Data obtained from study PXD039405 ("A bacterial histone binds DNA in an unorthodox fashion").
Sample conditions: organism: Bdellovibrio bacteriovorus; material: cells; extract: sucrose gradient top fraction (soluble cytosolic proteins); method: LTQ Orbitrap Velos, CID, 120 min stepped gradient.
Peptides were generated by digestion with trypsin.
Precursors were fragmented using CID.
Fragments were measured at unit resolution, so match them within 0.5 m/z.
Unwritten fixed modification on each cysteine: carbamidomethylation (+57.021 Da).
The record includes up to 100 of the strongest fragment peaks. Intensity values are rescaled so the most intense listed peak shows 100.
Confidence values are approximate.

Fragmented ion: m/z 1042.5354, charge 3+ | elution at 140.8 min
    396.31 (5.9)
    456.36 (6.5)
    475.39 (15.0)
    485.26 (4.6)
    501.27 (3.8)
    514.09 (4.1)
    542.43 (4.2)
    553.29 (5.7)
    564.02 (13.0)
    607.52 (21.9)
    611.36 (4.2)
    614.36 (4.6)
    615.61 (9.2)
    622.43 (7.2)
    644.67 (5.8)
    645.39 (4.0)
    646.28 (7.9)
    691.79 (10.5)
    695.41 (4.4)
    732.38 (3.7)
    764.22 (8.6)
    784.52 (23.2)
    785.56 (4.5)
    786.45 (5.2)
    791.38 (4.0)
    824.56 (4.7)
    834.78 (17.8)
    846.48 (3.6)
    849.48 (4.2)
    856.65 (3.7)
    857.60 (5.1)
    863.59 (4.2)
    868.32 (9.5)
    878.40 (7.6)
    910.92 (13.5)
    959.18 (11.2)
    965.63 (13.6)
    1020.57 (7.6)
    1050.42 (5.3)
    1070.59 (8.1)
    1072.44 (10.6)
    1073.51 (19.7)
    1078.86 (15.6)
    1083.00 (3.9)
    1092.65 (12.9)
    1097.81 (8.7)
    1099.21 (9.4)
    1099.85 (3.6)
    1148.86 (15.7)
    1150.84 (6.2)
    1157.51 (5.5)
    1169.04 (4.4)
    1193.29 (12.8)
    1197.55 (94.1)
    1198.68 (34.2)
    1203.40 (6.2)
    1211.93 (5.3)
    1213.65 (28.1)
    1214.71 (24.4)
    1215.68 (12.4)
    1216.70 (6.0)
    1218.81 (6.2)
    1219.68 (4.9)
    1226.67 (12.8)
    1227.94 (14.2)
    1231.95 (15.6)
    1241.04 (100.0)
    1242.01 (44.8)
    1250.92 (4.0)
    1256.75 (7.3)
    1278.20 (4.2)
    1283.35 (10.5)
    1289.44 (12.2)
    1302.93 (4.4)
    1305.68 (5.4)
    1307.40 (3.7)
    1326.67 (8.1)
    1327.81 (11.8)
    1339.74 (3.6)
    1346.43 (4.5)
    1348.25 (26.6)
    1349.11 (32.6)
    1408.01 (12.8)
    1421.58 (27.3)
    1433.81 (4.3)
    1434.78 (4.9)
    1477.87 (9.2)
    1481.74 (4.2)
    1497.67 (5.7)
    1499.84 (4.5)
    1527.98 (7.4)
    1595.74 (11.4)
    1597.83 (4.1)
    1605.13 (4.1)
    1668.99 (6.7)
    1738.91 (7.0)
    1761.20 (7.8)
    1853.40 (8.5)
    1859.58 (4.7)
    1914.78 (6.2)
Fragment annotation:
m/z 1241.04: y23++
m/z 1197.55: y22++
m/z 1213.65: y10
m/z 1421.58: y26++ or y12-H2O
m/z 1214.71: y10 13C
m/z 607.52: y10++
m/z 834.78: y15++ or b17-H2O++
m/z 1148.86: y21++
m/z 1078.86: b21++
m/z 475.39: y4
m/z 1477.87: y27++
m/z 764.22: y13++ or b15++
m/z 1326.67: y11
m/z 1527.98: b15
m/z 1256.75: b12
m/z 1157.51: b11
m/z 485.26: y8++
m/z 1597.83: y14
m/z 645.39: b6
m/z 732.38: b7
Hits: {"VALM[Oxidation]DVSPSQLVSIAASLIPFLEHDDANR via the M+1 peak": "very low, 25%", "VALM[Oxidation]DVSPSQ[Deamidated]LVSIAASLIPFLEHDDANR": "very low, 20%", "VALM[Oxidation]DVSPSQLVSIAASLIPFLEHDDAN[Deamidated]R": "very low, 15%"}